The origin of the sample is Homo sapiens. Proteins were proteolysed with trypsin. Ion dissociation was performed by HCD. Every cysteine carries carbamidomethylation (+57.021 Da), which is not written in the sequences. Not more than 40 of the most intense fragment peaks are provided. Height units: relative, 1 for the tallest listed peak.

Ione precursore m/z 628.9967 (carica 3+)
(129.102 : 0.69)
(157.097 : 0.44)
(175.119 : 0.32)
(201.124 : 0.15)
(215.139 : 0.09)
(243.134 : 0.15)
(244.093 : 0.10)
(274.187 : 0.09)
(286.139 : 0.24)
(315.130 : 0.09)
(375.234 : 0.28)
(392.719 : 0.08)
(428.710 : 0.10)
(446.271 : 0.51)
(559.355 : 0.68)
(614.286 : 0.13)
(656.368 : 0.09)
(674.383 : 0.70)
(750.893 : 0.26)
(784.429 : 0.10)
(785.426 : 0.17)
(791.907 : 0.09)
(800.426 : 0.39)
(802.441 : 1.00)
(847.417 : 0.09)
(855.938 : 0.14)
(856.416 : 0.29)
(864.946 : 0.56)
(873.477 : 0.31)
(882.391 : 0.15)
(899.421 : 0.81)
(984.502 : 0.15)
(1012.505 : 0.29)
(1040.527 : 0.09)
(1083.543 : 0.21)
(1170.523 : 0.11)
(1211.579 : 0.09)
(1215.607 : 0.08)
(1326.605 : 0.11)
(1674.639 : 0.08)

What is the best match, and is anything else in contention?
{"(+43.01)-LEVERDNLAQDLATVR": 0.99}

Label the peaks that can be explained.
175.119 y1+, 274.187 y2+, 375.234 y3+, 446.271 y4+, 559.355 y5+, 674.383 y6+, 802.441 y7+, 873.477 y8+, 750.893 y13++, 800.426 y14++, 864.946 y15++, 157.097 b1+, 286.139 b2+, 899.421 b7+, 1012.505 b8+, 1083.543 b9+, 855.938 b15++, 656.368 y6-H2O+, 784.429 y7-H2O+, 392.719 y7-H2O++, 791.907 y14-NH3++, 882.391 b7-NH3+, 847.417 b15-NH3++, 129.102 a1+, 201.124 internal-TV, 244.093 internal-QD, 315.130 internal-AQD